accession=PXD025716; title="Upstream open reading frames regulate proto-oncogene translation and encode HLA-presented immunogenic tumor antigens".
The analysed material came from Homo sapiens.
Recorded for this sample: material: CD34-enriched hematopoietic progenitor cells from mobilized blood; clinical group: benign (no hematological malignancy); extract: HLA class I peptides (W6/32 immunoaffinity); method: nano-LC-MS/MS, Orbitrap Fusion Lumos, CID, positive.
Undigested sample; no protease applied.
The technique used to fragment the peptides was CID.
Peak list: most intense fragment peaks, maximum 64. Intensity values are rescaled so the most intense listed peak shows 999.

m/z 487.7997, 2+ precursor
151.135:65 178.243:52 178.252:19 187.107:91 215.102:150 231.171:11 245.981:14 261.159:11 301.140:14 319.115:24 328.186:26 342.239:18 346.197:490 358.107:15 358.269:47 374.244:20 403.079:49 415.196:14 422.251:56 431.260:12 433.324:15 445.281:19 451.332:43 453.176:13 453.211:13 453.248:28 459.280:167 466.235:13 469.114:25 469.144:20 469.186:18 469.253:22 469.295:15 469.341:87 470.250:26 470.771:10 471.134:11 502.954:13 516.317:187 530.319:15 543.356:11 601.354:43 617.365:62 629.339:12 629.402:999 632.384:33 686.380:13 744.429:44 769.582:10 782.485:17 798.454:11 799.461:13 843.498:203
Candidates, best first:
* FLIAALDVL (0.99)
Modifications: none; Mass error: +0.0 ppm; Bonds covered: 7 of 8
Interpreted peaks:
ion	m/z
internal DV-CO	187.107
internal DV	215.102
y2	231.171
b2	261.159
y3-H2O	328.186
y3	346.197
b3	374.244
b4	445.281
y4	459.280
b5	516.317
y5	530.319
y6	601.354
b6	629.402
b7	744.429
b8	843.498